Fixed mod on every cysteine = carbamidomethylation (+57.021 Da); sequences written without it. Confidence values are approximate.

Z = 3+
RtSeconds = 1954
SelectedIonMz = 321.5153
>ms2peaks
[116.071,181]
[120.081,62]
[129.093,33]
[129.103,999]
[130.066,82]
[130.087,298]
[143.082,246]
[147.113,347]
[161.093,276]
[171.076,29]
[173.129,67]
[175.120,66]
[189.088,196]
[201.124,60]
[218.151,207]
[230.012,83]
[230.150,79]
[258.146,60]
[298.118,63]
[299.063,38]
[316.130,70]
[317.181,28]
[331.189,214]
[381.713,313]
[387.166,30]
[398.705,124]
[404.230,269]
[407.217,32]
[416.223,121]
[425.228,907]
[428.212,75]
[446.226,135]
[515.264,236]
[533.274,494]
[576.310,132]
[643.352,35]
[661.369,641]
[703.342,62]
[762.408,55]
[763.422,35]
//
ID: ISTKEWAK (prob. 99%)
Calculated mass: 961.5233 Da
Share of listed intensity explained: 83%
Protein: SUMO-activating enzyme subunit 2 (UBA2, Q9UBT2)
Taxon: Homo sapiens
Neutral mass: 961.524 Da
Assignments: 129.103: y1-H2O, 130.087: y1-NH3, 147.113: y1, 161.093: int(ST-CO), 171.076: int(ST-H2O), 173.129: a2, 189.088: int(ST), 201.124: b2, 218.151: y2, 230.150: int(TK), 258.146: int(KE), 298.118: int(EW-H2O), 316.130: int(EW), 317.181: int(STK), 331.189: y5²⁺, 381.713: y6²⁺, 387.166: int(EWA), 404.230: y3, 416.223: y7-H2O²⁺, 425.228: y7²⁺, 446.226: int(STKE), 515.264: y4-H2O, 533.274: y4, 643.352: y5-H2O, 661.369: y5

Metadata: The sample analysed here came from Homo sapiens. Peptides were produced with trypsin as the protease. Fragmentation | HCD.